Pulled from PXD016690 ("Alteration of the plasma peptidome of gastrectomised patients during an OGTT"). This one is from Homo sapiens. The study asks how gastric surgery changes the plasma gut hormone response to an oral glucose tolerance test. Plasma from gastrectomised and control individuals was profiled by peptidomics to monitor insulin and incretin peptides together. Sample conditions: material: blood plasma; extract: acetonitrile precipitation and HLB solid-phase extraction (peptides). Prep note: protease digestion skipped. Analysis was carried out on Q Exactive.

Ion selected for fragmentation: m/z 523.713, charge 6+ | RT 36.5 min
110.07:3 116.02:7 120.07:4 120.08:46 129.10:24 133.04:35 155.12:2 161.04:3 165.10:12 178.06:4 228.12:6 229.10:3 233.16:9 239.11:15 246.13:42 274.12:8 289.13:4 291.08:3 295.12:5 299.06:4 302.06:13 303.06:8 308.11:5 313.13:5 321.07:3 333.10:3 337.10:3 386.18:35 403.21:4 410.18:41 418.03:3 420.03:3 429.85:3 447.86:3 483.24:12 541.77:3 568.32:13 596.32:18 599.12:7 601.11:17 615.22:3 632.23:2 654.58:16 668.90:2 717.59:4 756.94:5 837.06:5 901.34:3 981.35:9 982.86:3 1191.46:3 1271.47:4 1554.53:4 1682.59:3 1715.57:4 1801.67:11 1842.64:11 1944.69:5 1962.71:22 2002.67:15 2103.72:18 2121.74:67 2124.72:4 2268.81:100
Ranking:
1. THFPIC[Carbamidomethyl]IFC[Carbamidomethyl]C[Carbamidomethyl]GC[Carbamidomethyl]C[Carbamidomethyl]HRSKC[Carbamidomethyl]GMC[Carbamidomethyl]C[Carbamidomethyl]KT, probability 0.90
Mods: carbamidomethylation on C6, carbamidomethylation on C9, carbamidomethylation on C10, carbamidomethylation on C12, carbamidomethylation on C13, carbamidomethylation on C18, carbamidomethylation on C21 and carbamidomethylation on C22; Molecular formula: C125H197N41O36S9; Monoisotopic mass: 3136.2331 Da; Share of listed intensity explained: 64%; Backbone bonds with an ion: 11 of 23; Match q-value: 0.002; Neutral mass: 3136.234 Da; Order not shown by the fragments: T1-H2, G11-H14, R15-K23
Assigned peaks: 110.07 is immonium H | 120.07 is y1 | 120.08 is immonium F | 133.04 is immonium C(cam) | 239.11 is b2 | 246.13 is int IC[Carbamidomethyl]-CO | 274.12 is int IC[Carbamidomethyl] | 289.13 is int KC[Carbamidomethyl] | 308.11 is int FC[Carbamidomethyl] | 321.07 is int C[Carbamidomethyl]C[Carbamidomethyl] | 386.18 is b3 | 429.85 is y10^3 | 483.24 is b4 | 568.32 is a5 | 596.32 is b5 | 654.58 is y15^3 | 756.94 is y17^3 | 901.34 is y14^2 | 981.35 is y15^2 | 1191.46 is y18^2 | 1271.47 is y19^2 | 1801.67 is y14 | 1944.69 is y15-NH3 | 2103.72 is y16-H2O | 2121.74 is y16 | 2268.81 is y17